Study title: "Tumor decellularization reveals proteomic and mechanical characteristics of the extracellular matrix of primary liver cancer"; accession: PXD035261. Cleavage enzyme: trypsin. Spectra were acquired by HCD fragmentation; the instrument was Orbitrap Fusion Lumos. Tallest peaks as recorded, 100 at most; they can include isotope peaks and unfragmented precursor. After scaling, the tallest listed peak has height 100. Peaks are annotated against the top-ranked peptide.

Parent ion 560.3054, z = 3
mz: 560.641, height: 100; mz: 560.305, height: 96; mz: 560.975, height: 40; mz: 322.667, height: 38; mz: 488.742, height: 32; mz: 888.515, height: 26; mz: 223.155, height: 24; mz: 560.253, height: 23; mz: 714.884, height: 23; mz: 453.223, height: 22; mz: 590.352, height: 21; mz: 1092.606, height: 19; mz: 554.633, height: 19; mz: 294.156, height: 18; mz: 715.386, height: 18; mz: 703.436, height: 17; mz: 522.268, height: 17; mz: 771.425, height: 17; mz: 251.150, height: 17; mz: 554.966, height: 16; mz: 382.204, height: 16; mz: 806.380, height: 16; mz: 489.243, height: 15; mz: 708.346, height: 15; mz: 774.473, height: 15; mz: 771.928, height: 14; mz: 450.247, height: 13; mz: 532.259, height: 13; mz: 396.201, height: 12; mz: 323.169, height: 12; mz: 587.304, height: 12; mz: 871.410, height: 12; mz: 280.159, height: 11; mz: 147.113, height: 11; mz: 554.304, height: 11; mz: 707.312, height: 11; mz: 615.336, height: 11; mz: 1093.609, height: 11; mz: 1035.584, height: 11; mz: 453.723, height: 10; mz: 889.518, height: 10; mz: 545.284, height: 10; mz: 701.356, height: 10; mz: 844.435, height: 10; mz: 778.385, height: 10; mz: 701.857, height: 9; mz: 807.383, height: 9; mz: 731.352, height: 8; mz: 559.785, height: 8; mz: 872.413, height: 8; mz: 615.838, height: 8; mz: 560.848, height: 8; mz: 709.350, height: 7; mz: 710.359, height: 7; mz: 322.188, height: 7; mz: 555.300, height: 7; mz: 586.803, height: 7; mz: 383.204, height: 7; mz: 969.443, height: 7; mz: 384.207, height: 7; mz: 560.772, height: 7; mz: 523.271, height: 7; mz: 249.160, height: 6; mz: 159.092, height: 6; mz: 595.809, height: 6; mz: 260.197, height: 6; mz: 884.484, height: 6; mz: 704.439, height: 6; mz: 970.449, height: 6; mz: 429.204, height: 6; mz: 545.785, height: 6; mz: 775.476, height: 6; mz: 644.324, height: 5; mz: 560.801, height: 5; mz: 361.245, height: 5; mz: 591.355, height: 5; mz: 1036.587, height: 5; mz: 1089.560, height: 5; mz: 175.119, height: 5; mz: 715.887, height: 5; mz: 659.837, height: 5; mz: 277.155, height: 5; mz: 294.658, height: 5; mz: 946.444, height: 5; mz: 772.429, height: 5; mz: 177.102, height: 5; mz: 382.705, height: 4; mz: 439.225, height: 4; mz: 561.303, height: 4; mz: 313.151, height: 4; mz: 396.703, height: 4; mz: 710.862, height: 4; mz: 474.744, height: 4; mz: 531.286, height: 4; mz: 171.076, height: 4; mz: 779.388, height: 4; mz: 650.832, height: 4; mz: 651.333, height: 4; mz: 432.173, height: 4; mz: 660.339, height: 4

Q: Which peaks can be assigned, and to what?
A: 147.113 [y1], 223.155 [a2], 251.150 [b2], 260.197 [y2], 294.156 [b5^2], 294.658 [b5^2 isotope], 322.188 [b3], 322.667 [b6^2], 323.169 [b6^2 isotope], 361.245 [y3], 396.201 [b7^2], 396.703 [b7^2 isotope], 450.247 [b4], 453.223 [b8^2], 453.723 [b8^2 isotope], 488.742 [b9^2], 489.243 [b9^2 isotope], 545.284 [b10^2], 545.785 [b10^2 isotope], 554.304 [prec-H2O^3], 554.633 [prec-NH3^3], 554.966 [prec-NH3^3 isotope], 555.300 [prec-NH3^3 2nd isotope], 560.305 [prec^3], 560.641 [prec^3 isotope], 586.803 [b11-H2O^2], 587.304 [b5], 590.352 [y5], 591.355 [y5 isotope], 595.809 [b11^2], 615.336 [y11^2], 615.838 [y11^2 isotope], 644.324 [b6], 650.832 [b12-H2O^2], 651.333 [b12-H2O^2 isotope], 659.837 [b12^2], 660.339 [b12^2 isotope], 701.356 [b13-H2O^2], 701.857 [b13-H2O^2 isotope], 703.436 [y6], 704.439 [y6 isotope], 714.884 [y13^2], 715.386 [y13^2 isotope], 715.887 [y13^2 2nd isotope], 771.425 [y14^2], 771.928 [y14^2 isotope], 772.429 [y14^2 2nd isotope], 774.473 [y7], 775.476 [y7 isotope], 888.515 [y8], 889.518 [y8 isotope], 1035.584 [y9], 1036.587 [y9 isotope], 1089.560 [b10], 1092.606 [y10], 1093.609 [y10 isotope]

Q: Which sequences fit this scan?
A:
* HIAQHGFNAITQTIK (99%)

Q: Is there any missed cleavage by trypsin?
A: None present.

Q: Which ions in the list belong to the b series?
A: b2, b3, b4, b5, b6, b7, b8, b9, b10, b11 and b12.

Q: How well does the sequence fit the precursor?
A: Expected m/z 560.3056; deviation -0.4 ppm.

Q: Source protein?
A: Hepatic triacylglycerol lipase (LIPC, P11150), residues 262 to 276.